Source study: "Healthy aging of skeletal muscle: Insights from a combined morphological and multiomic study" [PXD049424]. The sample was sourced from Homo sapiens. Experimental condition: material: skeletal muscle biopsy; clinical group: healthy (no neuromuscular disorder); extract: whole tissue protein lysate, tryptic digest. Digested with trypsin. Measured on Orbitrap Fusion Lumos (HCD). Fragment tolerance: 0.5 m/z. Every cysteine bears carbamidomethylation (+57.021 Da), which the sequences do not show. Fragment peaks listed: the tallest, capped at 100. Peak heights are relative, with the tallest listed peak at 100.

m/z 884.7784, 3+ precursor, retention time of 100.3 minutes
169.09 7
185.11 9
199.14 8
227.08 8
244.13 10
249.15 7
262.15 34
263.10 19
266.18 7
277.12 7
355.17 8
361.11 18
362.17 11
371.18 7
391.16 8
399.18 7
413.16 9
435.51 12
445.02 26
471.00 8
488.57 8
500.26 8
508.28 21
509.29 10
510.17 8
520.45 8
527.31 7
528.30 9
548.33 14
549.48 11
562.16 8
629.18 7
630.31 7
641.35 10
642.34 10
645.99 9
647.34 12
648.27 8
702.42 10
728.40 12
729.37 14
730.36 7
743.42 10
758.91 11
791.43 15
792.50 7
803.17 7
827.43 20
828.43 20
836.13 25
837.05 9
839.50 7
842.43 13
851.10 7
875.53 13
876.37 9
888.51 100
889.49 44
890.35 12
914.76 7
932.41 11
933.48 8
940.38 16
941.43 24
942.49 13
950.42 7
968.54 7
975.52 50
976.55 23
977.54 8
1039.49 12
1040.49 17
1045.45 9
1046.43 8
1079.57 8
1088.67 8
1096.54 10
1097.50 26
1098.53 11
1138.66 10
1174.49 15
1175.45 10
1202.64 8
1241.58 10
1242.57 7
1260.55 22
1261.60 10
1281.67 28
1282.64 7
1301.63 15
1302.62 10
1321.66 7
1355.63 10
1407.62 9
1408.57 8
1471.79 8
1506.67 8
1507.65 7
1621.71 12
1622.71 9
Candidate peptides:
#1 GPN(+0.98)EYIQEIEFENLSPGSVIIFR (confidence 0.90)
Modified residues: deamidation on N3
Chemical formula: C121H182N28O39
Calculated monoisotopic mass: 2651.3119 Da
Error: +0.6 ppm
Explained intensity: 29%
Bonds covered: 13 of 22
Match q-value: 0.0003
From protein: Glycogen debranching enzyme (AGL, P35573)
Protein positions: 827-849
Protein's organism: Homo sapiens
Neutral mass: 2651.313 Da
Order not shown by the fragments: G1-E4, I6-E8, G17-S18, I20-R23
Identified fragments: 371.18: a(4), 399.18: b(4), 548.33: y(4), 562.16: b(5), 647.34: y(5), 791.43: y(7), 792.50: y(7) isotope, 839.50: b(14)++, 888.51: y(8), 889.49: y(8) isotope, 932.41: b(8), 933.48: b(8) isotope, 975.52: y(9), 976.55: y(9) isotope, 1045.45: b(9), 1088.67: y(10), 1174.49: b(10), 1175.45: b(10) isotope, 1202.64: y(11), 1321.66: b(11)